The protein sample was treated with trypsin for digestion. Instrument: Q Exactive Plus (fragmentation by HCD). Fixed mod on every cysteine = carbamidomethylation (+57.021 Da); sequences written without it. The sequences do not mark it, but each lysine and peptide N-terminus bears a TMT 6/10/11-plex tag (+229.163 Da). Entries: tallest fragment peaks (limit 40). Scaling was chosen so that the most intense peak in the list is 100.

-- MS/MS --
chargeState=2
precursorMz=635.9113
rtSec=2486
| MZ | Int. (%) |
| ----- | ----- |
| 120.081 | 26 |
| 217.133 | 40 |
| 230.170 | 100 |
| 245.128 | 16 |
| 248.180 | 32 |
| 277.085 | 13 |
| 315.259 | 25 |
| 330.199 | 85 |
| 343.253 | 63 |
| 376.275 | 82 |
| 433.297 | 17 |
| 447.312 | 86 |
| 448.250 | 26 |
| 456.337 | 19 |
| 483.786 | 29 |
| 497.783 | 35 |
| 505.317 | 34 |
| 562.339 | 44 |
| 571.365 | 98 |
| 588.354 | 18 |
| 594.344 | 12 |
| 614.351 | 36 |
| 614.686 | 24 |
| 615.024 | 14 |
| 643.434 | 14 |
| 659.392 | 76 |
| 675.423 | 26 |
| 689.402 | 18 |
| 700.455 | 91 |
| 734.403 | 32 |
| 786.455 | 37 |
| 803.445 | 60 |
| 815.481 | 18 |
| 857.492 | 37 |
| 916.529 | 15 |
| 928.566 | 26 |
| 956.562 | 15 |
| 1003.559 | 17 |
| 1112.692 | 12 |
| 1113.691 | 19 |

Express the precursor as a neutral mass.
The expression (m/z − 1.00728) × 2 evaluates to 1269.808 Da.

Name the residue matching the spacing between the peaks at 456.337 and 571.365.
That is a gap of 115.028, so it matches aspartate (D) (residue mass 115.027).

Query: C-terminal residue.
Lysine, symbol K.

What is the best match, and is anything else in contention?
* ILDGPLGK: very strong, 99%

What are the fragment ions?
  230.17 tag ion
  315.26 a1
  343.25 b1
  376.28 y1
  433.30 y2
  456.34 b2
  571.37 b3
  643.43 y4
  700.46 y5
  815.48 y6
  928.57 y7
Probable second peptide in the scan: LVAASDAVM(ox)EGLEK (3+, m/z 636.36): y2 505.32, y4 675.42, b6 786.46, b7 857.49, b8 956.56